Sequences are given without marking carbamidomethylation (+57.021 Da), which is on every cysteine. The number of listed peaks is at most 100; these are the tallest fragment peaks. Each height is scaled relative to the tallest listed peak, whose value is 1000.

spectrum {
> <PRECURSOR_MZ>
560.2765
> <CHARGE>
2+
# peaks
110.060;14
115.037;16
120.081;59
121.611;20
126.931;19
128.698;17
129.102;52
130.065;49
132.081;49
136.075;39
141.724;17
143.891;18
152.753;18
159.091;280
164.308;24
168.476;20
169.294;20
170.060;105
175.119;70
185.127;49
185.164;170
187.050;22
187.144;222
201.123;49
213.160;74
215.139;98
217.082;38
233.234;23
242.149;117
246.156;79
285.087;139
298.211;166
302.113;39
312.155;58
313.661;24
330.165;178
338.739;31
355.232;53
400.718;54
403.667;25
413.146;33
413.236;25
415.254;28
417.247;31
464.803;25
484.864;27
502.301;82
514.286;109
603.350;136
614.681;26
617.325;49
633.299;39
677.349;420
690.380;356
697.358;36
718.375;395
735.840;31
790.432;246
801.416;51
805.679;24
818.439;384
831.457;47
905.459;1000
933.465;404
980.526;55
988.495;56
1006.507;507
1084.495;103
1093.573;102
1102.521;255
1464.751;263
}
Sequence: WDQSTFIGR[+10.0083]
Confidence: 0.50
Close rivals: WDQSTFLGR[+10.0083], probability 0.50
The I/L forms fit the peaks equally well.
Observed mass: 1118.538 Da
Marked peaks for the leading candidate:
y1: 185.127
y2: 242.149
y3: 355.232
y4: 502.301
y5: 603.350
y6: 690.380
y7: 818.439
y8: 933.465
b2: 302.113
y7-NH3: 801.416
y7-H2O^2+: 400.718
b3-NH3: 413.146
imm. F: 120.081
imm. W: 159.091

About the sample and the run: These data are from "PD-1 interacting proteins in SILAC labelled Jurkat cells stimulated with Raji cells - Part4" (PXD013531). The sample derives from Homo sapiens. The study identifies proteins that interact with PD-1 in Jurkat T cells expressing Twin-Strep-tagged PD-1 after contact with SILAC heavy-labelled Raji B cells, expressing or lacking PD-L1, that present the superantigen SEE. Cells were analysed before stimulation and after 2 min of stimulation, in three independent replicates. The protease used was trypsin. Source instrument: Orbitrap Fusion Lumos. Note that fragments of known charge are reported as if singly charged.